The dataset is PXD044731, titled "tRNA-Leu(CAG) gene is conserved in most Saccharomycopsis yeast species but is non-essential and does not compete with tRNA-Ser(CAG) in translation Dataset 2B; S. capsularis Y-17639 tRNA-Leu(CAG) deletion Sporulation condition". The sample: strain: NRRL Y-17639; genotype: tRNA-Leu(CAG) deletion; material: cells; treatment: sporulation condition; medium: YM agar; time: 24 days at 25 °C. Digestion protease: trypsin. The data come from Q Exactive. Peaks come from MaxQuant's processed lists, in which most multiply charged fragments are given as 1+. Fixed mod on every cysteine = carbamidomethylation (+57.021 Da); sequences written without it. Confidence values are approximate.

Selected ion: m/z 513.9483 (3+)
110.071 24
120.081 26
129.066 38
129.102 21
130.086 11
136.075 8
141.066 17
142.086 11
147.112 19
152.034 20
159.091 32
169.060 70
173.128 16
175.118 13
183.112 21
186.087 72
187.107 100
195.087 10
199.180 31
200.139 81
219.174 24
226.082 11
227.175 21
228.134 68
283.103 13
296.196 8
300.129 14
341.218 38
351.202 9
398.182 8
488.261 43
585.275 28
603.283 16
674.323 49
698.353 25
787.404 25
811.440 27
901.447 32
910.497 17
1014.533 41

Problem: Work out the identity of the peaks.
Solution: 147.112 = y1 | 351.202 = y3 | 488.261 = y4 | 603.283 = y5 | 674.323 = y6 | 787.404 = y7 | 901.447 = y8 | 1014.533 = y9 | 186.087 = b2 | 300.129 = b3 | 129.102 = y1-H2O | 130.086 = y1-NH3 | 585.275 = y5-H2O | 169.060 = b2-NH3 | 283.103 = b3-NH3 | 195.087 = internal HG | 199.180 = internal LI-CO | 200.139 = internal NL-CO | 227.175 = internal LI | 228.134 = internal NL | 341.218 = internal NLI | 110.071 = immonium H | 120.081 = immonium F

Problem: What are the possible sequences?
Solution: GQNLILNIADHGFK (firm)

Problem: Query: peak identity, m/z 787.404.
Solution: That peak, m/z 787.404, is y7: the last 7 residues (IADHGFK), charge 1+.

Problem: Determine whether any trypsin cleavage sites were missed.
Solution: Missed cleavages: none.

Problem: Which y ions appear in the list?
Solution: y1, y3, y4, y5, y6, y7, y8 and y9.